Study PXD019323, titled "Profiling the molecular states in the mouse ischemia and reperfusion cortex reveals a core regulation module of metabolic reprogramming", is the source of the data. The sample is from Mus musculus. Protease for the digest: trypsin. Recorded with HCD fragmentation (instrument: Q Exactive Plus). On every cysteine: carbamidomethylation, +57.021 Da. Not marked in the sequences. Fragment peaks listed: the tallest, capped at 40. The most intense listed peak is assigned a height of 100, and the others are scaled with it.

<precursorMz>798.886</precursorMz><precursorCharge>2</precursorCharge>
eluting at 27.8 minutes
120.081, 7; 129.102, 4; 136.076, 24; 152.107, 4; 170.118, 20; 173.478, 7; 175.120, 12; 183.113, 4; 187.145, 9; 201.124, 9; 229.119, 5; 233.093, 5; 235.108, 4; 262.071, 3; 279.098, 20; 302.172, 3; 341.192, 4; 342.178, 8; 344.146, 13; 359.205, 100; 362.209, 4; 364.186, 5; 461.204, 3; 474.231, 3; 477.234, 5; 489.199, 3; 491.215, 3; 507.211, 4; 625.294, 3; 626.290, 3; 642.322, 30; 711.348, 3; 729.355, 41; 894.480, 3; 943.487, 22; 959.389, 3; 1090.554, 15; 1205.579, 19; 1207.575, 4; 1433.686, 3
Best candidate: YDLDFK(hib)SPADPSR
P(correct): 90%
PTMs: hydroxyisobutyrylation on K6 | Backbone bonds with an ion: 10 of 12 | Protein match: Gamma-enolase (Eno2, P17183) | Protein positions: 257-269 | Order not fixed by the main ion series: P8-A9, P11-S12
Ion assignments: 120.081 = Imm-F, 136.076 = Imm-Y, 175.120 = y1, 201.124 = int DL-CO, 229.119 = int DL, 279.098 = b2, 302.172 = int K(hib)S, 341.192 = y3-H2O, 342.178 = y3-NH3, 344.146 = int DLD, 359.205 = y3, 362.209 = int FK(hib), 364.186 = a3, 474.231 = y4, 477.234 = int DFK(hib), 489.199 = b4-H2O, 491.215 = int DLDF, 507.211 = b4, 625.294 = y6-NH3, 642.322 = y6, 711.348 = y7-H2O, 729.355 = y7, 943.487 = y8, 1090.554 = y9, 1205.579 = y10, 1433.686 = y12